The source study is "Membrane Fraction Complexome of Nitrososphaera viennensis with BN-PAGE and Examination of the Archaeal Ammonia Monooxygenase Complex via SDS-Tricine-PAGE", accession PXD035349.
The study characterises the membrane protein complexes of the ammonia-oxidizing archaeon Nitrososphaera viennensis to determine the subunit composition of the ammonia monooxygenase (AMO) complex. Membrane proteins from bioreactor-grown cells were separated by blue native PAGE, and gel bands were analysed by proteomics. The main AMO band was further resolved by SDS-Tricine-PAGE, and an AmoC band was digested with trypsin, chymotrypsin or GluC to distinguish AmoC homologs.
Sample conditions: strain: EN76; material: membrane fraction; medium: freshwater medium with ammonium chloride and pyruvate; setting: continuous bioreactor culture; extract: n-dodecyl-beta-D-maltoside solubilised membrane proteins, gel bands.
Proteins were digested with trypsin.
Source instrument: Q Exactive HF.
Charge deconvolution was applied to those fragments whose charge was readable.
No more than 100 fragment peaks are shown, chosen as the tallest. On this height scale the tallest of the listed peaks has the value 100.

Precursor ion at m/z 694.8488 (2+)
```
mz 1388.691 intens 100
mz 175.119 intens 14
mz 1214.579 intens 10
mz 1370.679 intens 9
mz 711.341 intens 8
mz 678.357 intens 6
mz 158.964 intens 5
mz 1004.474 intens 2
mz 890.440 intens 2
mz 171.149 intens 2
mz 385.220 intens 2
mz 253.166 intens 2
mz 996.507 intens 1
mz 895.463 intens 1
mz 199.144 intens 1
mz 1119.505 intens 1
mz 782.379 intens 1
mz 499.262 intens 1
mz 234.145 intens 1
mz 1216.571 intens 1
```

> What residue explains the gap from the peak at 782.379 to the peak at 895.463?
The spacing of 113.084 matches leucine or isoleucine (L/I), whose residue mass is 113.084.

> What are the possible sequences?
1. IRDNPDAITW[Dioxidation]R | 90%

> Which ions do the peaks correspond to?
  175.119 y1
  678.357 y5
  890.440 y7
  1004.474 y8
  1119.505 y9
  385.220 b3
  499.262 b4
  711.341 b6
  782.379 b7
  895.463 b8
  996.507 b9
  1214.579 b10
  253.166 b2-NH3
  1388.691 precursor